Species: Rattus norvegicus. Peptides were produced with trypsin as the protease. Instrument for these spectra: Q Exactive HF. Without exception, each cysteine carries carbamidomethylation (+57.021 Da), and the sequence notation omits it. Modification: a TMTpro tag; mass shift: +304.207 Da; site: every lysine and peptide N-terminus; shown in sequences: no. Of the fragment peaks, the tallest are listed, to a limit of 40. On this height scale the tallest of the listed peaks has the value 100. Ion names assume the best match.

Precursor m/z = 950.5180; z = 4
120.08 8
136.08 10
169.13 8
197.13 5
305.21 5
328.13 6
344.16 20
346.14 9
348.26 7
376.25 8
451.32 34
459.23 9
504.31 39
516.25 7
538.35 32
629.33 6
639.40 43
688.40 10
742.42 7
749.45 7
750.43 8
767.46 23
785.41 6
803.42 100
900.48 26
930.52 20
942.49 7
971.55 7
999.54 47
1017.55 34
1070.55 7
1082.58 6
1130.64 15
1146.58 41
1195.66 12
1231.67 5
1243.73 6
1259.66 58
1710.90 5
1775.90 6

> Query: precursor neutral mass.
That works out to 3798.043 Da: (m/z − 1.00728) × 4.

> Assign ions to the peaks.
451.32 is y_1 | 538.35 is y_2 | 639.40 is y_3 | 767.46 is y_4 | 930.52 is y_5 | 1017.55 is y_6 | 1130.64 is y_7 | 1243.73 is y_8 | 376.25 is b_1 | 504.31 is b_2 | 688.40 is b_4 | 803.42 is b_5 | 900.48 is b_6 | 999.54 is b_7 | 1146.58 is b_8 | 1259.66 is b_9 | 749.45 is y_4-H2O | 750.43 is y_4-NH3 | 785.41 is b_5-H2O | 1082.58 is b_8-CH4SO | 1195.66 is b_9-CH4SO | 1710.90 is b_14-CH4SO | 348.26 is a_1 | 971.55 is a_7 | 1231.67 is a_9 | 169.13 is int(PV-CO) | 197.13 is int(PV) | 328.13 is int(PTM[+15.9949]-H2O) | 344.16 is int(PVM[+15.9949]) | 346.14 is int(PTM[+15.9949]) | 459.23 is int(M[+15.9949]LPT) | 516.25 is int(PTM[+15.9949]IG) | 629.33 is int(PTM[+15.9949]IGL) | 136.08 is imm Y | 305.21 is cleaved tag

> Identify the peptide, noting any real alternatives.
AQPSDPVM[+15.9949]LPTM[+15.9949]IGLLAEAGVQLLSYQTSK
Confidence: 99%

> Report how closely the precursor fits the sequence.
The calculated m/z equals 950.5184; accordingly, the error equals -0.4 ppm.

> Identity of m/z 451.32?
m/z 451.32 is identified as y_1, representing the last residue (K), charge 1+.

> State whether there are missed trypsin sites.
There are none.